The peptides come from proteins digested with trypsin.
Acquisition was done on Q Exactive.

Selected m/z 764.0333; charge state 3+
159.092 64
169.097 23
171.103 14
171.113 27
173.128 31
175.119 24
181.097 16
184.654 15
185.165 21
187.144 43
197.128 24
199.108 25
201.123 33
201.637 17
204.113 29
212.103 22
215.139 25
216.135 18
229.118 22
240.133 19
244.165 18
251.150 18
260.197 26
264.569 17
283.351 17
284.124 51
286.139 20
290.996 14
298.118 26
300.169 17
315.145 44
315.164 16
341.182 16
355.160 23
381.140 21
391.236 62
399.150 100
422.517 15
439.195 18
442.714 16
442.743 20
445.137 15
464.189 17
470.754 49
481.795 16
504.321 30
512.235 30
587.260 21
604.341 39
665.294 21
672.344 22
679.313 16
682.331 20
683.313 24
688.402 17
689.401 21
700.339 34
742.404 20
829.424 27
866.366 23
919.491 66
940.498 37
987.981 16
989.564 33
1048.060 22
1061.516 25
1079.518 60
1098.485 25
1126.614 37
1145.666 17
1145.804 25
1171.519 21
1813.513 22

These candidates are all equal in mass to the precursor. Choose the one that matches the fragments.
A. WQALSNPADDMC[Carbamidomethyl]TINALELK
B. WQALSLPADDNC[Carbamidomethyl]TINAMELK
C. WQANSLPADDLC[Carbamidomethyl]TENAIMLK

Answer C: WQANSLPADDLC[Carbamidomethyl]TENAIMLK. Ion types: b and y; matched: 4 for A, 4 for B and 10 for C.

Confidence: very strong
Annotation: 159.092 is W immonium | 260.197 is y2 | 284.124 is internal PAD | 298.118 is b2-NH3 | 315.145 is b2 | 315.164 is internal NSL | 391.236 is y3 | 399.150 is internal PADD | 504.321 is y4 | 512.235 is internal PADDL | 587.260 is b5 | 672.344 is a6 | 682.331 is b6-H2O | 683.313 is b6-NH3 | 689.401 is y6 | 700.339 is b6 | 919.491 is y8 | 1061.516 is y9-H2O | 1079.518 is y9 | 1098.485 is b10